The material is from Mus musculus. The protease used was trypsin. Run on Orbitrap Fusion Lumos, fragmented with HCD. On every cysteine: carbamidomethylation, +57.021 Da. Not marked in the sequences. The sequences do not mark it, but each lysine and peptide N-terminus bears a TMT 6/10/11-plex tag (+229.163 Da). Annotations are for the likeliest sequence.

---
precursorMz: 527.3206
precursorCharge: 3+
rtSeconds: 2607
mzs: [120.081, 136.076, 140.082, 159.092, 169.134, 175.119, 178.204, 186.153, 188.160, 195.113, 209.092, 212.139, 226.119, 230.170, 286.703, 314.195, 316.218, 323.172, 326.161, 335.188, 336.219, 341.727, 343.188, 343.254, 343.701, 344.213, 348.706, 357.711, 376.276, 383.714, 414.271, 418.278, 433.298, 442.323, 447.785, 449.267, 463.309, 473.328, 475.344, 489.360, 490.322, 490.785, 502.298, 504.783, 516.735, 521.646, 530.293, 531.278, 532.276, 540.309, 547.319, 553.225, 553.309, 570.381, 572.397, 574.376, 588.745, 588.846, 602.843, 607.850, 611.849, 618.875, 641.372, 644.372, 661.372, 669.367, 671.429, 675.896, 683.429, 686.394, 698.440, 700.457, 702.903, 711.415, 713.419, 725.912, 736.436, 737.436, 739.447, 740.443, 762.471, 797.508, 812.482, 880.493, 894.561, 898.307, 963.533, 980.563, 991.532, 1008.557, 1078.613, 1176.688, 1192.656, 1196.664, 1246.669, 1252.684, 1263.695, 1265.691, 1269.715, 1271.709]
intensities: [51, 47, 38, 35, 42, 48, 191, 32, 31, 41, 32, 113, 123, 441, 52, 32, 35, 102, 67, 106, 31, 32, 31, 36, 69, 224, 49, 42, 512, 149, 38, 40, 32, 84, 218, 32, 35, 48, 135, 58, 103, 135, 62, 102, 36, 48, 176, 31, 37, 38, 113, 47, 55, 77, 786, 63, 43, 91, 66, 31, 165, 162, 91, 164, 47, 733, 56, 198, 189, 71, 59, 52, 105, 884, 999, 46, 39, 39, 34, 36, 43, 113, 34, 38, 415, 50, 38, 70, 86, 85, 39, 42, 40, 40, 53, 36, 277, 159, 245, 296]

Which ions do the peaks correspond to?
572.397 y3; 669.367 b3-17; 376.276 y1; 230.170 cleaved tag; 894.561 y6; 344.213 b1; 447.785 y6^2; 683.429 y4-17; 530.293 b2; 618.875 y8^2; 383.714 b4-17^2; 475.344 y2; 797.508 y5; 335.188 b3-17^2; 323.172 PPQ internal; 504.783 b6^2; 991.532 b6-17; 1008.557 b6; 686.394 b3; 980.563 a6; 343.701 b3^2; 602.843 b8^2; 502.298 a2; 553.309 b7^2; 700.457 y4; 286.703 y3^2; 521.646 parent-17^3; 880.493 b5; 316.218 a1; 159.092 Imm-W

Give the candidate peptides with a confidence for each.
NWRPPQPVK (prob. 0.99)

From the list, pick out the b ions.
b1, b2, b3, b5, b6, b7 and b8.